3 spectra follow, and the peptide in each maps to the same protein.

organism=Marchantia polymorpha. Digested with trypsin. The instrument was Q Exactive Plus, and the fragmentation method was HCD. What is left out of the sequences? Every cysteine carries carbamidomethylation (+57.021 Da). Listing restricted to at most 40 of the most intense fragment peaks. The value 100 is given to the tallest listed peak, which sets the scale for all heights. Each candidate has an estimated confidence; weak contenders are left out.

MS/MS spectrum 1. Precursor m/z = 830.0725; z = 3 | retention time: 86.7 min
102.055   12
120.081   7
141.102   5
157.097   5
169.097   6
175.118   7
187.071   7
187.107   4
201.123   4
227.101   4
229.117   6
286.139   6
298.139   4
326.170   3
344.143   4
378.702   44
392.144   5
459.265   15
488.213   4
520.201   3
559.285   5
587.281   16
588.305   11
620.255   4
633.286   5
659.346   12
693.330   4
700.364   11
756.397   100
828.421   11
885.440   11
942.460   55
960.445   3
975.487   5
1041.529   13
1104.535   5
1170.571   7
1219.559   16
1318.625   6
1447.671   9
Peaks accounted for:
175.118: y1
459.265: y4
588.305: y5
659.346: y6
756.397: y7
378.702: y7++
885.440: y8
942.460: y9
1041.529: y10
1170.571: y11
488.213: b5
587.281: b6
700.364: b7
828.421: b8
975.487: b9
1104.535: b10
1219.559: b11
1318.625: b12
1447.671: b13
559.285: a6
141.102: internal PA-CO
157.097: internal VG
169.097: internal PA
187.071: internal GE
201.123: internal EV-CO
227.101: internal PE
229.117: internal EV
286.139: internal EVG
298.139: internal EPA
326.170: internal PEV
344.143: internal EDV
392.144: internal FED
520.201: internal QFED
102.055: immonium E
120.081: immonium F
Assignment: FGGPEVLQFEDVEVGEPAEGQVR
ID confidence: 0.99
Runners-up: n/a

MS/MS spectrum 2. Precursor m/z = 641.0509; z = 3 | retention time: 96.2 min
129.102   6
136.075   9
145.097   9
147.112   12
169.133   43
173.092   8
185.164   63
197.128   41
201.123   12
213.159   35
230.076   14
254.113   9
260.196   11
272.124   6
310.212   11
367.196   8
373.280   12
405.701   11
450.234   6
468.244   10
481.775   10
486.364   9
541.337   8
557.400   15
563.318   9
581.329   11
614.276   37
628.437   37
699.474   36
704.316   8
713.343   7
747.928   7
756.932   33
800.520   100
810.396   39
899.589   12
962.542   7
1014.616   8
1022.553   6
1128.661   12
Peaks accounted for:
147.112: y1
260.196: y2
373.280: y3
486.364: y4
557.400: y5
628.437: y6
699.474: y7
800.520: y8
899.589: y9
1014.616: y10
1128.661: y11
756.932: y15++
213.159: b2
310.212: b3
1022.553: b10
129.102: y1-H2O
747.928: y15-H2O++
185.164: a2
145.097: internal TA-CO
169.133: internal VP-CO
173.092: internal TA
197.128: internal VP
201.123: internal SI
230.076: internal ND
254.113: internal PSS-H2O
272.124: internal PSS
468.244: internal PVPSS
581.329: internal PVPSSI
614.276: internal PSSIND
Assignment: LVPVPSSINDVTAAALLLK
ID confidence: 0.99
Runners-up: n/a

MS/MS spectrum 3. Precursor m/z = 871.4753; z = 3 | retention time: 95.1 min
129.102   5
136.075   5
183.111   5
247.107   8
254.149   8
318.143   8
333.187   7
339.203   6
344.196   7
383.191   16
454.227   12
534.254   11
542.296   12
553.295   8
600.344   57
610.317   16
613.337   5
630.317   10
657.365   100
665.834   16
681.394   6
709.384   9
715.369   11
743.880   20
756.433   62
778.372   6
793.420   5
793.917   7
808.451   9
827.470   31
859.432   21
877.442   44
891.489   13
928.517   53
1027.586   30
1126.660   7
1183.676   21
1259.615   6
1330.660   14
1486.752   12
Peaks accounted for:
333.187: y3
600.344: y6
657.365: y7
756.433: y8
827.470: y9
928.517: y10
1027.586: y11
1126.660: y12
1183.676: y13
534.254: b5
778.372: b7
877.442: b8
1259.615: b12
1330.660: b13
1486.752: b15
247.107: b2-H2O
318.143: b3-H2O
859.432: b8-H2O
254.149: internal VPG
344.196: internal PFV
383.191: internal PGVE
454.227: internal PGVEA
542.296: internal PTPFV
553.295: internal PGVEAV
136.075: immonium Y
Assignment: YTAPTPFVPGVEAVGVVTAVGPGLTGR
ID confidence: 0.99
Runners-up: n/a

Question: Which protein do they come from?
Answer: Probable quinone oxidoreductase (AXG93_291s1070, A0A176VJ64).

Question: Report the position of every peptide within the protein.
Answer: FGGPEVLQFEDVEVGEPAEGQVR (76-98), YTAPTPFVPGVEAVGVVTAVGPGLTGR (118-144), LVPVPSSINDVTAAALLLK (170-188).

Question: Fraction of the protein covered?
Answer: 69 of the 398 residues, or 17%.